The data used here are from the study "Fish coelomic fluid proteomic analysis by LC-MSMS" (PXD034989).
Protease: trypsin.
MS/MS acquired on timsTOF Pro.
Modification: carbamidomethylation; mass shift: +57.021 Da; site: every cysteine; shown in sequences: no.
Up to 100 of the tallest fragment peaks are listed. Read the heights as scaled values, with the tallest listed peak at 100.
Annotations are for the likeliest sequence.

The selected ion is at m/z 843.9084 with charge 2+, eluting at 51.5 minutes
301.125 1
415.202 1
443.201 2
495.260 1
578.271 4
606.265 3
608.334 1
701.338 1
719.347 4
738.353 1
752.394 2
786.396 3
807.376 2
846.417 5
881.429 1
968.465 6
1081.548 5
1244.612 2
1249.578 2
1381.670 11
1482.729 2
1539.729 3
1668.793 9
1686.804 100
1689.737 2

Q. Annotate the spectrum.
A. 443.201: b4 | 495.260: y5 | 578.271: a5 | 606.265: b5 | 608.334: y6 | 701.338: b6-H2O | 719.347: b6 | 752.394: y8 | 881.429: y9 | 968.465: y10 | 1081.548: y11 | 1244.612: y12 | 1249.578: b12 | 1381.670: y13 | 1482.729: y14 | 1539.729: y15 | 1686.804: p

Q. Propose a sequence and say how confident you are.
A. FGTHYLSEGSLGGSFK (99%)

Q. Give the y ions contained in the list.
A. y5, y6, y8, y9, y10, y11, y12, y13, y14 and y15.

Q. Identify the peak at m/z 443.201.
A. What appears at m/z 443.201 is b4, namely the first 4 residues (FGTH), charge 1+.

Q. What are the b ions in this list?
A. b4, b5, b6 and b12.